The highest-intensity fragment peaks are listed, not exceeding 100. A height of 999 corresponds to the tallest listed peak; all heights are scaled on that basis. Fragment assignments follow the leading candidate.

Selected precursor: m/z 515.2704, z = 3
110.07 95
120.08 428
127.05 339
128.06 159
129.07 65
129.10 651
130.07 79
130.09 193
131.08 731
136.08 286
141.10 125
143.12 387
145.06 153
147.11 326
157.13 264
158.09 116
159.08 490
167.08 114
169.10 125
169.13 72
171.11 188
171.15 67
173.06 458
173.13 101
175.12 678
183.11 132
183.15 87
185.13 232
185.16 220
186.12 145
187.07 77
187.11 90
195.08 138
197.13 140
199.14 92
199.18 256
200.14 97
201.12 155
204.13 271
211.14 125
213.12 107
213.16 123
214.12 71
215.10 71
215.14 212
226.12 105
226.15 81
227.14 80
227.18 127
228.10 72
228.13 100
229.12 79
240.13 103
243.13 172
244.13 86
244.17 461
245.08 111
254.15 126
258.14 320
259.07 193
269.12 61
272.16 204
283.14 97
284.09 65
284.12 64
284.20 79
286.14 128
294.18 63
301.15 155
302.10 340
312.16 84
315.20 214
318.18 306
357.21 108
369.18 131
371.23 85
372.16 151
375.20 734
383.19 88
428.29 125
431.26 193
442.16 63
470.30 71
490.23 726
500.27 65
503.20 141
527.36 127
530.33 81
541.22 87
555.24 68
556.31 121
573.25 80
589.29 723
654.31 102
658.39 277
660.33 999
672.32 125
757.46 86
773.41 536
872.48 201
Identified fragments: 175.12 (y1 +R); 375.20 (y3 +AE); 490.23 (y4 +D); 589.29 (y5 +V); 660.33 (y6 +A); 773.41 (y7 +L); 872.48 (y8 +V); 173.06 (b2 +GD); 302.10 (b3 +E); 573.25 (b6 +ISA); 672.32 (b7 +V); 158.09 (y1-NH3); 556.31 (y11-H2O^2+); 284.09 (b3-H2O); 555.24 (b6-H2O); 654.31 (b7-H2O); 145.06 (a2); 240.13 (internal SAV-H2O); 254.15 (internal ISA-H2O); 258.14 (internal SAV); 272.16 (internal ISA); 284.20 (internal VLA); 286.14 (internal AVD); 357.21 (internal SAVV); 371.23 (internal ISAV)
ID: GDEISAVVLAVDAER (very high)
Formula: C65H110N18O25
Precursor error: +0.3 ppm
Explained intensity: 37%
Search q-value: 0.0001
Species: Aliivibrio salmonicida
Stretches of unproven order: G1-D2, I4-A6, A13-E14

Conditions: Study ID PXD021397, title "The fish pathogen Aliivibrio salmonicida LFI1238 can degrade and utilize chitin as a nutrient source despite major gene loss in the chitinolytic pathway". The sample originates from Aliivibrio salmonicida LFI1238. Proteolysis was carried out with trypsin. MS/MS on Q Exactive, fragmentation by HCD.